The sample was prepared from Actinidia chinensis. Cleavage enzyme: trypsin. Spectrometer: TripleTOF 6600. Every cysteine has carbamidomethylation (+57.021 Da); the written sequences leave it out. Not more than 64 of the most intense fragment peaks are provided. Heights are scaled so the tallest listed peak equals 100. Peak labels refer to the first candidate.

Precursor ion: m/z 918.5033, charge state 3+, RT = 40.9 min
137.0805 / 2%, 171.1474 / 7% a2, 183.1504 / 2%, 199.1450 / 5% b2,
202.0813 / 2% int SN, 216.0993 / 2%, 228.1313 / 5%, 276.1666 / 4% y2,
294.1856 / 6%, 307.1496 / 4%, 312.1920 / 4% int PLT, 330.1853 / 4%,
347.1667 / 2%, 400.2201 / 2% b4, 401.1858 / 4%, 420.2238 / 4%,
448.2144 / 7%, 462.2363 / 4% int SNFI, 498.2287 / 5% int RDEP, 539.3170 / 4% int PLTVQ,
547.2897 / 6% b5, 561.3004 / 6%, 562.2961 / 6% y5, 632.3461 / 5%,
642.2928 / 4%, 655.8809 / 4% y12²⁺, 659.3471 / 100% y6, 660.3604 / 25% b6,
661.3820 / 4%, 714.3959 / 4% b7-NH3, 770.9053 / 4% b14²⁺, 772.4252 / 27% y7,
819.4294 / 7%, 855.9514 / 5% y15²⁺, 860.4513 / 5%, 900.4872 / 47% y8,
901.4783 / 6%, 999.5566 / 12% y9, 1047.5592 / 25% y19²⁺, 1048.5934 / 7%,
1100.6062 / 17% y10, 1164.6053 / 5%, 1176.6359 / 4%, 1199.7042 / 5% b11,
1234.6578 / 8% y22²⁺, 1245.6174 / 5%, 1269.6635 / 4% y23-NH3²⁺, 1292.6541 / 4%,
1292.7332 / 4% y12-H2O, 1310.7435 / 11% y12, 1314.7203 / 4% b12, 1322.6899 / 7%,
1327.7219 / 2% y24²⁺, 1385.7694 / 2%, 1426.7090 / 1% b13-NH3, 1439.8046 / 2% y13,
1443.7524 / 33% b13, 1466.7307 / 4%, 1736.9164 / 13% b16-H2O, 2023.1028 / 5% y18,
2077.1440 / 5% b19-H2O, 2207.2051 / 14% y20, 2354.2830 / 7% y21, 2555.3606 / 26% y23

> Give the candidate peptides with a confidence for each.
* VVSNFIAQAIRDEPLTVQLPGTQTR, probability 0.99

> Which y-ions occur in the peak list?
y2, y5, y6, y7, y8, y9, y10, y12, y13, y15, y18, y19, y20, y21, y22, y23 and y24.

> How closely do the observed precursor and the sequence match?
The expected m/z is 918.5030, making the error +0.3 ppm.

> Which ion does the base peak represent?
That peak, m/z 659.3471, is y6: the last 6 residues (PGTQTR), charge 1+.

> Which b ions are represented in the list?
b2, b4, b5, b6, b11, b12, b13 and b14.